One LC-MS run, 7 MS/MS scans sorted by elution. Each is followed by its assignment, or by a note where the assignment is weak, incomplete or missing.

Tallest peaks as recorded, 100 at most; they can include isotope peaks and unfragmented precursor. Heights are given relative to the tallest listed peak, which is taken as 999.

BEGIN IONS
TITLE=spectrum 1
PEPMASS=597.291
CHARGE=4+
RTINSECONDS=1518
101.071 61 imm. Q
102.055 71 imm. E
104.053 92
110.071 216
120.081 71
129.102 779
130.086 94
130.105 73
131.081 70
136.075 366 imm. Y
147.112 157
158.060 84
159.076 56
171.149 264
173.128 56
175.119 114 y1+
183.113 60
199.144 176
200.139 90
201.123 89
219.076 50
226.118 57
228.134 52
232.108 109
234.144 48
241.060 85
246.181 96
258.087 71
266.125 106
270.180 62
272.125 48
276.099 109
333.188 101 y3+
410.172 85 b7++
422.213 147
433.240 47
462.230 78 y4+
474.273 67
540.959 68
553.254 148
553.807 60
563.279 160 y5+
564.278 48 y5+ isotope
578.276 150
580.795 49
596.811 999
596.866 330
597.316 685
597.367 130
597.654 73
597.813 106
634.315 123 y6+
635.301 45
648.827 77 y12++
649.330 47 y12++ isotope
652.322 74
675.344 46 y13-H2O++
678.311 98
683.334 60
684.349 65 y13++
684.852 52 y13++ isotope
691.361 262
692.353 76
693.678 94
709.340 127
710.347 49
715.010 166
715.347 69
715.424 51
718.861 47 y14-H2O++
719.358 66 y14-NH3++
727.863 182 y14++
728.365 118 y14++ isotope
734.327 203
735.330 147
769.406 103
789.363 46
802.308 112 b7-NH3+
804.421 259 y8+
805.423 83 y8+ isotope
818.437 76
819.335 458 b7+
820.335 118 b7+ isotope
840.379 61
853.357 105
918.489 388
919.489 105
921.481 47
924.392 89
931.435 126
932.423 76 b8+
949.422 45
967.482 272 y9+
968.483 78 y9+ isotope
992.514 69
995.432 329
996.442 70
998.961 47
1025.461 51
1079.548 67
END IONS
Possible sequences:
* W[Dioxidation]QRGGSDISASNKYGLATEGTR | 85%
* other | 15%
Intensity explained: 26% | Cleavages seen: 11 of 21 | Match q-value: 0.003 | Neutral mass: 2385.135 Da | Order not fixed by the main ion series: W1-D7, S11-K13, G15-L16, G20-T21

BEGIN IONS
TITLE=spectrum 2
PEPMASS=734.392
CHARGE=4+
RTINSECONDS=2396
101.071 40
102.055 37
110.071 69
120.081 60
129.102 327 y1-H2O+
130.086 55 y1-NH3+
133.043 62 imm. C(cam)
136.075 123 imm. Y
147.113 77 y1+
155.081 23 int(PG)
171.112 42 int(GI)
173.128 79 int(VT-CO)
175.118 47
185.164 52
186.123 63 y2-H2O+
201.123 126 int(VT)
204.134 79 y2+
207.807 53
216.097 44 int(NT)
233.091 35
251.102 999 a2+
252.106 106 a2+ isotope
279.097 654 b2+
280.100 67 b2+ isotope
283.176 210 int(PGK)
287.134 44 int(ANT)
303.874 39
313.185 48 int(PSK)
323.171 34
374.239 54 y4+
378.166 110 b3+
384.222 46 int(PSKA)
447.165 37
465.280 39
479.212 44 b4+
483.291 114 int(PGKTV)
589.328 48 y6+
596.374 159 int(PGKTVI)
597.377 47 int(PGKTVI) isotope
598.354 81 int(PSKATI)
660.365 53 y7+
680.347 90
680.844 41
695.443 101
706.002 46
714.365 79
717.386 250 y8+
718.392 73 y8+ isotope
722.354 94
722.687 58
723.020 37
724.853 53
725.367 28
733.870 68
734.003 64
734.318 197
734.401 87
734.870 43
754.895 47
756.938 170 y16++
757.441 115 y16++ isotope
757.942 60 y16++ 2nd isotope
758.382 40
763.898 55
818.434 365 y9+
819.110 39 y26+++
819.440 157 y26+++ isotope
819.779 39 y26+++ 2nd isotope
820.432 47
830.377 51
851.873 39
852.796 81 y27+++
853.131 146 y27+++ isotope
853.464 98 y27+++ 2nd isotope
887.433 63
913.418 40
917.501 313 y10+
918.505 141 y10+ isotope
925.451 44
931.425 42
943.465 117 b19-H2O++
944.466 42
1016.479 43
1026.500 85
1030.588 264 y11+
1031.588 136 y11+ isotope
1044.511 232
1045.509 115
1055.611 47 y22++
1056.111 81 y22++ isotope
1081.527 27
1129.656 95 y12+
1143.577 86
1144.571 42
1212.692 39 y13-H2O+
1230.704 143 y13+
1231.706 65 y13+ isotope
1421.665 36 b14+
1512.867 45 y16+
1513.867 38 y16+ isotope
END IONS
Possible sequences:
* DYVTGGAC[Carbamidomethyl]PSKATIPGKTVIVTGANTGIGK as its M+1 isotope | 99%
Intensity explained: 72% | Cleavages seen: 16 of 29 | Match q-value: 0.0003 | Neutral mass: 2933.539 Da (M+1 peak) | Order not fixed by the main ion series: D1-Y2, G5-C8, P9-I14, P15-K17, N25-T26, G27-I28

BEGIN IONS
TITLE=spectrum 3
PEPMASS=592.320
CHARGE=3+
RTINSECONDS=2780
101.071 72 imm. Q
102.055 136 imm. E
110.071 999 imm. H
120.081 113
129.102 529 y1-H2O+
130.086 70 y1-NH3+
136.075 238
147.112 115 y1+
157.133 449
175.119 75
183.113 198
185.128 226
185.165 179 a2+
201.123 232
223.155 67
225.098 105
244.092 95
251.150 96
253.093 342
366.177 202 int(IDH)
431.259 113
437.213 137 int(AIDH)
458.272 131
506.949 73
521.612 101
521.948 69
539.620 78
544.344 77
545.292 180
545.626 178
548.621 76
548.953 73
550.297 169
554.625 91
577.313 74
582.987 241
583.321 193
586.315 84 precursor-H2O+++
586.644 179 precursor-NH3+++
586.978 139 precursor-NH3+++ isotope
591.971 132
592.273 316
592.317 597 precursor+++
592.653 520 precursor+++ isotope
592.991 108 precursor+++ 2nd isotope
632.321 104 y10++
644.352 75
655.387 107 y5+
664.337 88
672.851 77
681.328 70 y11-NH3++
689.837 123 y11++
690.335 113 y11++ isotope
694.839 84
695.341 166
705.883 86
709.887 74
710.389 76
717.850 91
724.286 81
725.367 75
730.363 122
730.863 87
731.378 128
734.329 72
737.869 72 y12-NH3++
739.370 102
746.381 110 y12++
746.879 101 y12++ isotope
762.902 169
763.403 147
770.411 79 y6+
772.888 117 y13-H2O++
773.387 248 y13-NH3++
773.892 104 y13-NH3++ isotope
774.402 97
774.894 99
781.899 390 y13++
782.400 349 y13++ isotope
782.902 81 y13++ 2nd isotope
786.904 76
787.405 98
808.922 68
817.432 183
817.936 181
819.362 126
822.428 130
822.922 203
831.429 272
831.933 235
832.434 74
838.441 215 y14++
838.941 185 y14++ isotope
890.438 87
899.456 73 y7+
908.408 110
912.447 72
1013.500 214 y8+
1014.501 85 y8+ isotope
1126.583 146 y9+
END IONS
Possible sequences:
* VLAIDHLNEDQLRE[Dehydrated]K | 85%
* other | 15%
Intensity explained: 46% | Cleavages seen: 11 of 14 | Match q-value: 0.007 | Neutral mass: 1773.938 Da | Order not fixed by the main ion series: Q11-E14

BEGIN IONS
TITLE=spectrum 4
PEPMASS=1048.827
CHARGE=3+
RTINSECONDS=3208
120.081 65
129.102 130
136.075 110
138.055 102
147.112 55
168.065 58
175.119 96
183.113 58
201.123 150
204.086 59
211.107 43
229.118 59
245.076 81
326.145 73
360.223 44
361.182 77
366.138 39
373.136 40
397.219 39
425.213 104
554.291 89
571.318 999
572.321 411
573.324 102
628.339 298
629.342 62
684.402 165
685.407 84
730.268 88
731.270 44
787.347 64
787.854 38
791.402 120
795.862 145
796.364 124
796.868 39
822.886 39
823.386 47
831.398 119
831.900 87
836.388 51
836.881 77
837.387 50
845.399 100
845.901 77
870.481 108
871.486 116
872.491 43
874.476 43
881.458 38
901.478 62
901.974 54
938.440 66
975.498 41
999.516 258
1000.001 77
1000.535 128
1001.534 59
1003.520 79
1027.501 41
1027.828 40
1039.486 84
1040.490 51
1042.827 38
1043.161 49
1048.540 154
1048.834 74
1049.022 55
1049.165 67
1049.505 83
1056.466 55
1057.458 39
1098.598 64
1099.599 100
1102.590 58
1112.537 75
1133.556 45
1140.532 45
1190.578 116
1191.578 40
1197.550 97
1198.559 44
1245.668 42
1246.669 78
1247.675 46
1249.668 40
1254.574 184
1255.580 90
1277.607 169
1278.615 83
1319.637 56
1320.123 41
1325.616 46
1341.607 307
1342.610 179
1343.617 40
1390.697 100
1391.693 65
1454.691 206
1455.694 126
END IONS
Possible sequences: not identified
Neutral mass: 3143.459 Da

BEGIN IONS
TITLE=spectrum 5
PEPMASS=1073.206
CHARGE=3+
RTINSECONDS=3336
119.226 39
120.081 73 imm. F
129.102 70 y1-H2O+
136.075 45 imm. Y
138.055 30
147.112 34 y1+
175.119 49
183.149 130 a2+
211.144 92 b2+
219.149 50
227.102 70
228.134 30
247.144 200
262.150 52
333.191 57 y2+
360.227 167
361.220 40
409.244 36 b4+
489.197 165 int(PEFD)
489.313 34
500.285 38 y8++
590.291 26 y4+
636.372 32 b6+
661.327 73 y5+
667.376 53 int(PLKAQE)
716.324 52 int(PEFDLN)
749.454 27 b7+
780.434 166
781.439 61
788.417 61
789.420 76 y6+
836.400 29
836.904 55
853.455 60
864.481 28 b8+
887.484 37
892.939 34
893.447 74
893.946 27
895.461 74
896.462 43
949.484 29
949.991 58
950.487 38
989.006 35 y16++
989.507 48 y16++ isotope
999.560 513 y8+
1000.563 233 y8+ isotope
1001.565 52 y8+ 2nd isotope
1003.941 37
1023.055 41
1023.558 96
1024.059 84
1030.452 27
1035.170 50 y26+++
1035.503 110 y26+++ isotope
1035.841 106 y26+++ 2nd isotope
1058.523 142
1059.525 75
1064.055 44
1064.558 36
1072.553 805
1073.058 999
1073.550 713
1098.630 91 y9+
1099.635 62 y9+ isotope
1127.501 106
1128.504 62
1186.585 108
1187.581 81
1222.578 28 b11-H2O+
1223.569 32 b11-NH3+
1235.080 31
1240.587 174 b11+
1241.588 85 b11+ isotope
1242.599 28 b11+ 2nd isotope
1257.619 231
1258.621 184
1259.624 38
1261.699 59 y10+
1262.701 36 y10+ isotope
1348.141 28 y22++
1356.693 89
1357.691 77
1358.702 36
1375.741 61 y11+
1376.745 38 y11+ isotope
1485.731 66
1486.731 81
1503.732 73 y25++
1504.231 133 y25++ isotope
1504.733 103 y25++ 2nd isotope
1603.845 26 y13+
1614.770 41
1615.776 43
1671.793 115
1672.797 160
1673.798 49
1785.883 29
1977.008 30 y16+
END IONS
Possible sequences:
* LPPTLNLDC[Carbamidomethyl]SEPEFDLNYVPLKAQEWK as its M+1 isotope | 99%
Intensity explained: 35% | Cleavages seen: 18 of 26 | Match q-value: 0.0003 | Neutral mass: 3216.596 Da (M+1 peak) | Order not fixed by the main ion series: P3-T4, C9-E11, P12-F14, D15-L16, P20-L21, Q24-E25

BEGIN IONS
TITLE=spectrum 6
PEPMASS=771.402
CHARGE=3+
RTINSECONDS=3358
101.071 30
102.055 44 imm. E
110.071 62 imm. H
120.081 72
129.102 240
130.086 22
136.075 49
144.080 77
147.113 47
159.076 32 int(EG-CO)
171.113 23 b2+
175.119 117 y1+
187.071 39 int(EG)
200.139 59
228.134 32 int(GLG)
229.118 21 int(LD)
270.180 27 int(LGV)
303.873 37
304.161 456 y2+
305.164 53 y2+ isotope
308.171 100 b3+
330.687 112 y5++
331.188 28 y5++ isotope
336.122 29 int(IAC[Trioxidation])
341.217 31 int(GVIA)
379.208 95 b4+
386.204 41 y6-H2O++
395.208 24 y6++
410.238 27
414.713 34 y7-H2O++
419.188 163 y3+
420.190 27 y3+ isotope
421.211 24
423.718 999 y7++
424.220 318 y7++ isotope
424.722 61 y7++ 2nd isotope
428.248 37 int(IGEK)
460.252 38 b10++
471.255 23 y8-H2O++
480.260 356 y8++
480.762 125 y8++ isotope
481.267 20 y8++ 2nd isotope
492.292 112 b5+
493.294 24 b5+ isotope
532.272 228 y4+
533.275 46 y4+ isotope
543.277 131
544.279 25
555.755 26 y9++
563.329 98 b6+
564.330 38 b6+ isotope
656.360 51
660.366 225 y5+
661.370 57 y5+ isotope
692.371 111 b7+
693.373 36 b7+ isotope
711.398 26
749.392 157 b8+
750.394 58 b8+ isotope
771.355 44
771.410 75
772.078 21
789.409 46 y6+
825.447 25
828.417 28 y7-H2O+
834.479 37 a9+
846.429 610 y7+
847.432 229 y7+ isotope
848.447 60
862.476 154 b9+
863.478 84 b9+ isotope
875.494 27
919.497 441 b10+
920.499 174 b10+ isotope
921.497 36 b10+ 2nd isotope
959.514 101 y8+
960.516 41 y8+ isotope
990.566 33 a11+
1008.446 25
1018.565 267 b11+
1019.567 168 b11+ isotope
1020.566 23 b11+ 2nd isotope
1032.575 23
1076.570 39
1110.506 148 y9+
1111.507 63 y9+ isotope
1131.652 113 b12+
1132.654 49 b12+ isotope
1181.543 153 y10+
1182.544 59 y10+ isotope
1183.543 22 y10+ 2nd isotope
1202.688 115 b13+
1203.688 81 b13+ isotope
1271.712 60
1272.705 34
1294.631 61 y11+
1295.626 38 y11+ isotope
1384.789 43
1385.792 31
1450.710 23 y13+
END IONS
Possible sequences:
* VAHALAEGLGVIAC[Trioxidation]IGEKLDER | 90%
Intensity explained: 85% | Cleavages seen: 20 of 21 | Neutral mass: 2311.184 Da | Order not fixed by the main ion series: V1-A2

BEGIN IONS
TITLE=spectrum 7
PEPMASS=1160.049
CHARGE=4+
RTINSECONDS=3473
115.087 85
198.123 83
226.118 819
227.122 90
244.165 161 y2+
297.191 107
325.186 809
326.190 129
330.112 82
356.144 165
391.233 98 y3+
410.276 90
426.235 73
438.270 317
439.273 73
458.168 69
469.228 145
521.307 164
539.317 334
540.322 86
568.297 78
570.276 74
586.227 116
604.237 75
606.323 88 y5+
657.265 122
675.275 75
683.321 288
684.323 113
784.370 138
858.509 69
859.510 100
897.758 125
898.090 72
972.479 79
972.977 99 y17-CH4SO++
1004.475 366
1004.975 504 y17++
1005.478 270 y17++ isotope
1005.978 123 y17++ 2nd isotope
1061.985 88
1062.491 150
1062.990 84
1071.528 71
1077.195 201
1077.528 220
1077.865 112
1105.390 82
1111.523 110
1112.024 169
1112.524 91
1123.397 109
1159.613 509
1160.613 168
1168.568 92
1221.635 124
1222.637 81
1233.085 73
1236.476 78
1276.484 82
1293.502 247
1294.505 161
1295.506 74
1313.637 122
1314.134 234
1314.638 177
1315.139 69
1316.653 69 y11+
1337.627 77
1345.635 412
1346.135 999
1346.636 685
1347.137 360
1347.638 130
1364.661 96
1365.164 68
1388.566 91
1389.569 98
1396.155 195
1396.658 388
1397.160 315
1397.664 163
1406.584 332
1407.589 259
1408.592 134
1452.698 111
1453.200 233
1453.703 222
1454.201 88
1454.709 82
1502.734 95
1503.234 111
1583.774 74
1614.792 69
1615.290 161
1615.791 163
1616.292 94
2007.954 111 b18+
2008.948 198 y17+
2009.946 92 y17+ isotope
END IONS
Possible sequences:
* [Formyl]-EAMQQADDWLGVPQVITPEEIIHPDVDEHSVM[Oxidation]TYLSQFPK | 30%
* other | 70%
Neutral mass: 4636.167 Da

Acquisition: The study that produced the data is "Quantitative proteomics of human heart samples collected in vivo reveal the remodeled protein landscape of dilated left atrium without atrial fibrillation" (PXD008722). The sample was prepared from Homo sapiens. The protease used was trypsin. Run on Q Exactive, fragmented with HCD.